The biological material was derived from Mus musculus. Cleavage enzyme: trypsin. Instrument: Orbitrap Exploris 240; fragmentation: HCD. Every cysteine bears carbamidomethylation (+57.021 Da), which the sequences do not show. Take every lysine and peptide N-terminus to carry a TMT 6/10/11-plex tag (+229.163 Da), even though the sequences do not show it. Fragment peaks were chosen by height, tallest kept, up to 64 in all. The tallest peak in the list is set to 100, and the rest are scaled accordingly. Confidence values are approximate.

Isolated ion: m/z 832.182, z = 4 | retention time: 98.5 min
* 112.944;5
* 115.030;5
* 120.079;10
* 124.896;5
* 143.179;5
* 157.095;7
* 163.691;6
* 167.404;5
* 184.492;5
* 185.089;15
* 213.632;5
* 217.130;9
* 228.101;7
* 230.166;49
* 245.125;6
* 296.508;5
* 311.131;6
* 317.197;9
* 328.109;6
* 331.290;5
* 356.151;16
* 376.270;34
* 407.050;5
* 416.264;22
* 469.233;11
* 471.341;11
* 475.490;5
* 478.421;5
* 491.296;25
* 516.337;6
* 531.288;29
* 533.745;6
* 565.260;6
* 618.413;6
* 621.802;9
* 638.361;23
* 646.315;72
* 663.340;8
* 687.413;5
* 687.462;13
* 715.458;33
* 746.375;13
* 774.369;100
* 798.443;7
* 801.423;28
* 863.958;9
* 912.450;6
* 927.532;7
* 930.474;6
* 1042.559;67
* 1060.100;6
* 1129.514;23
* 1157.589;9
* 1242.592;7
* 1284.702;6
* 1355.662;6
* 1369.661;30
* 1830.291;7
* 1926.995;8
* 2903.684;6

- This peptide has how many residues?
  Its length is 23 residues.

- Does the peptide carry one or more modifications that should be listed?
  Yes. The peptide carries the following: deamidation on N3.

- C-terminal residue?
  K (lysine).

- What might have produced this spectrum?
  SVN[+0.9840]DQPSGNLPFLKPDDIQYFDK (99%)

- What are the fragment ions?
  376.270 y1; 491.296 y2; 638.361 y3; 801.423 y4; 1042.559 y6; 1157.589 y7; 1369.661 y9; 863.958 y10 2+; 317.197 b1; 416.264 b2; 531.288 b3; 646.315 b4; 774.369 b5; 1129.514 b9; 1242.592 b10; 912.450 y5-NH3; 746.375 a5; 157.095 int(PS-CO); 185.089 int(PS); 217.130 int(PF-CO); 245.125 int(PF); 311.131 int(YF); 328.109 int(PDD); 356.151 int(PSGN); 469.233 int(PSGNL); 471.341 int(LK); 715.458 int(PFLK); 927.532 int(PFLKPD); 120.079 immonium F; 230.166 intact tag